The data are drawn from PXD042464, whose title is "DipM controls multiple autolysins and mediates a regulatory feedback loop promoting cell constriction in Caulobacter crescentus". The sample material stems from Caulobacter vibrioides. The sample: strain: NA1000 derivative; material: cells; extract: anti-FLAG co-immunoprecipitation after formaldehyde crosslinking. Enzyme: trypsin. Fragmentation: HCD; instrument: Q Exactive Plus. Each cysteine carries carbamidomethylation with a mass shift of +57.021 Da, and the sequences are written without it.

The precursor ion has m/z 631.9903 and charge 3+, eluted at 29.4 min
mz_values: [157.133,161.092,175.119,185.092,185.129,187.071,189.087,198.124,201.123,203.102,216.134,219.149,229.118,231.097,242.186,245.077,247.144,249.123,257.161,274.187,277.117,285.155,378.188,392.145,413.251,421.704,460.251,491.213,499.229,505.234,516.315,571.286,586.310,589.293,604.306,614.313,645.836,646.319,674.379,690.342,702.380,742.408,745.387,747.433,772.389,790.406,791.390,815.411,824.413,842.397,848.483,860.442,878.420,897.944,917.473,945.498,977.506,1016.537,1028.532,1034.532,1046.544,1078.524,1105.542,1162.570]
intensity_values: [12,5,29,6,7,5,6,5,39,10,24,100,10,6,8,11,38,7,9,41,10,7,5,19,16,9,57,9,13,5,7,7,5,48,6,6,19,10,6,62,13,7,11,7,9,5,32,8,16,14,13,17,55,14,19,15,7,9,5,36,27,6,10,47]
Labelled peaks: 175.119 [y1 +R]; 274.187 [y2 +V]; 460.251 [y4 +GE]; 589.293 [y5 +E]; 690.342 [y6 +T]; 791.390 [y7 +T]; 878.420 [y8 +S]; 1105.542 [y11 +AGV]; 1162.570 [y12 +G]; 645.836 [y13^2 +K]; 702.380 [y14^2 +L]; 824.413 [y16^2 +ED]; 897.944 [y17^2 +F]; 247.144 [b2 +VF]; 491.213 [b4 +ED]; 860.442 [b8]; 917.473 [b9 +G]; 1016.537 [b10 +V]; 257.161 [y2-NH3]; 571.286 [y5-H2O]; 815.411 [y16-H2O^2]; 772.389 [b7-NH3]; 219.149 [a2]; 161.092 [int. ST-CO]; 185.092 [int. TT-H2O]; 187.071 [int. EG]; 189.087 [int. ST]; 201.123 [int. DL-CO]; 203.102 [int. TT]; 229.118 [int. DL]; 231.097 [int. TE]; 242.186 [int. LK]; 245.077 [int. ED]; 249.123 [int. FE-CO]; 277.117 [int. FE]; 285.155 [int. GAGV]; 392.145 [int. FED]
Rank 1: VFEDLKGAGVSTTEGEVR
ID confidence: 0.99
PTMs: none
Molecular formula: C81H132N22O30
Precursor error: +0.6 ppm
Share of listed intensity explained: 74%
Cleavages seen: 15 of 17
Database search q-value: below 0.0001
Protein: DUF1476 domain-containing protein (CCNA_02575, A0A0H3CAW0)
Protein positions: 70-87
Precursor neutral mass: 1892.949 Da